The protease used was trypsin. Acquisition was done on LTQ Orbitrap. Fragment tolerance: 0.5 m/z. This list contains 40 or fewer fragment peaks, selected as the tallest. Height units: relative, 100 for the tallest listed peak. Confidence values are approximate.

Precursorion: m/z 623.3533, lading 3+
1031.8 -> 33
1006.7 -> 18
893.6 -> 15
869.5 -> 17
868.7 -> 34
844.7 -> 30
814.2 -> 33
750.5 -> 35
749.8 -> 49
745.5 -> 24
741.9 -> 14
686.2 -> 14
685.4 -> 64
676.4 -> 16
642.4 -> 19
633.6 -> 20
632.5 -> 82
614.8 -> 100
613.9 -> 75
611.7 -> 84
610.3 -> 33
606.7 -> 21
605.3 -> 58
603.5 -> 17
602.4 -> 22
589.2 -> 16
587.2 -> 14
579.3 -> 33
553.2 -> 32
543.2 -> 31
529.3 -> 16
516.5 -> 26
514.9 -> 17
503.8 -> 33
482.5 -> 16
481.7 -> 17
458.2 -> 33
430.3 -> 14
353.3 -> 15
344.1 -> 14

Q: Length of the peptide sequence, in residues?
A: Residues: 16.

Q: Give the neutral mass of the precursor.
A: 1867.038 Da, the result of (m/z minus 1.00728) times 3.

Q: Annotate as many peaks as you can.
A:
m/z 632.5: y(5)
m/z 745.5: y(6) +L
m/z 844.7: y(7) +V
m/z 514.9: y(9)++ +AI
m/z 579.3: y(10)++ +E
m/z 685.4: y(12)++ +LV
m/z 749.8: y(13)++ +E
m/z 814.2: y(14)++ +Q
m/z 543.2: y(14)+++
m/z 353.3: b(3)-NH3
m/z 893.6: b(8)-H2O
m/z 1006.7: b(9)-H2O
m/z 633.6: y(5) isotope

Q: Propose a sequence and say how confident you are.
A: QIQELVEAIVLPMNHK(+6.02)
Chance of being right: 0.99